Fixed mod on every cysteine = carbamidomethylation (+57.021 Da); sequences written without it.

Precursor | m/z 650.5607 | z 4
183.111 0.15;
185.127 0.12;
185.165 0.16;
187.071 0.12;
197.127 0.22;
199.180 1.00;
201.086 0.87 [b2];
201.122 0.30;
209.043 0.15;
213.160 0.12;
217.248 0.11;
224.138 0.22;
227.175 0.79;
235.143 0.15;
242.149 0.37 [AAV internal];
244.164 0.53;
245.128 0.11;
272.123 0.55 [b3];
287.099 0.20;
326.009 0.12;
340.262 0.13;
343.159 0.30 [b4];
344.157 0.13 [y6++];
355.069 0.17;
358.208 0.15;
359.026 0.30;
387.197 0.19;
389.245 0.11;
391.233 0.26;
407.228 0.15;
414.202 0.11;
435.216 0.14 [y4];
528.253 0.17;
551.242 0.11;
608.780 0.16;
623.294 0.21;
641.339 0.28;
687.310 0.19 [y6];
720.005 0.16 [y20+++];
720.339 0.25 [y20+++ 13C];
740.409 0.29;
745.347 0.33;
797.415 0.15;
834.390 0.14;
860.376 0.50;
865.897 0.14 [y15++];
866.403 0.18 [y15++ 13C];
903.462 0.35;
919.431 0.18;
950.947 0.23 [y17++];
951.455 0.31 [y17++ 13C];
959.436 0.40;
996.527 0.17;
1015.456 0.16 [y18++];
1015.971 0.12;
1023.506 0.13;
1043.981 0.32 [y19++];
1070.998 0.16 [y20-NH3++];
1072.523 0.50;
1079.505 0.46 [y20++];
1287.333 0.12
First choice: AEAAVAGEGIARPIMIDCSHDNSSK
Posterior probability: 90%
Mods: only the fixed ones
Error: -1.1 ppm
Protein match: Phospho-2-dehydro-3-deoxyheptonate aldolase (aroF, A0A0K2GFW6)
Position in protein: 251-275
Precursor neutral mass: 2598.214 Da
Residues whose order the peaks leave open: A1-E2, G9-I10, A11-S19, H20-D21, N22-K25
Likely co-fragmented peptide: LILVDTQEPDR/2 at m/z 649.85, with b2 227.175, y3 387.197, y6 745.347, y7 860.376, y8 959.436, y9 1072.523

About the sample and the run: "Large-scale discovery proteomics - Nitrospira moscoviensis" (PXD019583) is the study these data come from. Species sampled: Nitrospira moscoviensis. Experimental condition: run type: fraction series; strain: M-1; genome: NZ_CP011801.1; material: cells; medium: NOB mineral salts medium with nitrite; setting: membrane bioreactor, steady state; extract: soluble protein fraction, high pH reversed-phase fractionated; fraction: high pH fraction 3. Protease for the digest: trypsin. The measurements were made on Q Exactive.